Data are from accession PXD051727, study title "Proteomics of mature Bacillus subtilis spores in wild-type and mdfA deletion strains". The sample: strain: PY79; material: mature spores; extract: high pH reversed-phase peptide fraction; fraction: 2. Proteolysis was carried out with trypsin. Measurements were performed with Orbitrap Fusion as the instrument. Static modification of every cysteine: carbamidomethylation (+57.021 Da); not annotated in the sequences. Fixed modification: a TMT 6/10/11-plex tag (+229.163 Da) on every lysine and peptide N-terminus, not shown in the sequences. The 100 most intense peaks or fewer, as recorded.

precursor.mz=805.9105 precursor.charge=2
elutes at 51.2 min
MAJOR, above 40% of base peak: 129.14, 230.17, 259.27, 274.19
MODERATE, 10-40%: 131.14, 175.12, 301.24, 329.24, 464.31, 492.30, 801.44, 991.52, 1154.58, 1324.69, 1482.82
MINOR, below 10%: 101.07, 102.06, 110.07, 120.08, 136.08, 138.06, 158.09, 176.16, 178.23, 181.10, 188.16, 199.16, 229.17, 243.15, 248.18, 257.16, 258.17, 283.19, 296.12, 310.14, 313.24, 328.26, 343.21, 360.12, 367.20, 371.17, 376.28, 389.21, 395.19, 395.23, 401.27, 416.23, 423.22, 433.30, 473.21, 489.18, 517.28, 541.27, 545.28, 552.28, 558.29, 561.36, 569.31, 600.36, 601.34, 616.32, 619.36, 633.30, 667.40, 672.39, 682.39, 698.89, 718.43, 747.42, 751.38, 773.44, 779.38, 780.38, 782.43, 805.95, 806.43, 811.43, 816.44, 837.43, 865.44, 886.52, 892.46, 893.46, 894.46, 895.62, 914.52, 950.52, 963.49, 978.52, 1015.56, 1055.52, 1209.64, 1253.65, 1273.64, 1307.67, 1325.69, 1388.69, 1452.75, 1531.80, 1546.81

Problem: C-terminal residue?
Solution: Arginine (R)

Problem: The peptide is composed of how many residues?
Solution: Its length is 11 residues.

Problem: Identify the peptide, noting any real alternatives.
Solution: VYPM[Oxidation]EIPM[Oxidation]DVR
Conf.: firm, 99%
Could also be: none in contention

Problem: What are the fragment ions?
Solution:
175.12	y1
274.19	y2
389.21	y3
633.30	y5
329.24	b1
492.30	b2
865.44	b5
978.52	b6
158.09	y1-NH3
257.16	y2-NH3
569.31	y5-CH4SO
682.39	y6-CH4SO
811.43	y7-CH4SO
1055.52	y9-CH4SO
672.39	b4-CH4SO
801.44	b5-CH4SO
914.52	b6-CH4SO
1273.64	b9-CH4SO
301.24	a1
464.31	a2
561.36	a3
837.43	a5
950.52	a6
360.12	int. PM[Oxidation]D
473.21	int. IPM[Oxidation]D
102.06	immonium E
136.08	immonium Y
230.17	cleaved tag
129.14	reporter
131.14	reporter
Another precursor seems to contribute: ADEAYLVGEGK/2 at m/z 805.45, with y1 376.28, b2 416.23, y2 433.30, b3 545.28, b4 616.32, y4 619.36, y5 718.43, b5 779.38, b6 892.46